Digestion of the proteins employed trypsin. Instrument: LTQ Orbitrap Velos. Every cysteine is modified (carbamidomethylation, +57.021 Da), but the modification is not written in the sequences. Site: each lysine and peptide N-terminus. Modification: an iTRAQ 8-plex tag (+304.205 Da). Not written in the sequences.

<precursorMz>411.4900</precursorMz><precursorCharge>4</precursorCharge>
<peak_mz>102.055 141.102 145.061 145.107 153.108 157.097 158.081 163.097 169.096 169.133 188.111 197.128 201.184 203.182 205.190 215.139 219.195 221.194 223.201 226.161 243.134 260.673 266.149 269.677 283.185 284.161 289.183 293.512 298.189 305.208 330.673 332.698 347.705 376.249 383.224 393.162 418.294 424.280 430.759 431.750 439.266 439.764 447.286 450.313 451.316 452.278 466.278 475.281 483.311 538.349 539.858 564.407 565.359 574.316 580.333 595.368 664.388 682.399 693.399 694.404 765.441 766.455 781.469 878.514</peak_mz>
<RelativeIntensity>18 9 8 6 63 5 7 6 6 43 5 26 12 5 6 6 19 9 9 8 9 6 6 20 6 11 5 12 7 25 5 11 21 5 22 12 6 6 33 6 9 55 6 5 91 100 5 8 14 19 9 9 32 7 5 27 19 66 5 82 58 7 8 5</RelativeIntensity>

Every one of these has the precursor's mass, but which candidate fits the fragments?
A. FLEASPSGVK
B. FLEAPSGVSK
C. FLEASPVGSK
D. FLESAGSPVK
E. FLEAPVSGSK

Choose E, FLEAPVSGSK. Series b and y, matched ions: 9 for A, 12 for B, 13 for C, 6 for D and 15 for E.

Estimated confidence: fairly confident
Fragment ions:
  452.278 b1
  451.316 y1
  694.404 b3
  682.399 y4
  765.441 b4
  439.764 y6^2
  169.133 PV-28 internal
  430.759 y6-18^2
  565.359 b2
  595.368 y3
  197.128 PV internal
  305.208 tag ion
  269.677 y2^2
  664.388 y4-18
  538.349 y2
  102.055 immonium E
  332.698 y4-18^2
  284.161 PVS internal
  141.102 AP-28 internal
  243.134 LE internal
  781.469 y5
  475.281 y7^2
  226.161 y1^2
  145.061 SG internal
  298.189 y3^2
  260.673 y2-18^2
  266.149 PVS-18 internal
  215.139 LE-28 internal
  424.280 a1
  169.096 AP internal
  878.514 y6
  466.278 y7-18^2
  289.183 y3-18^2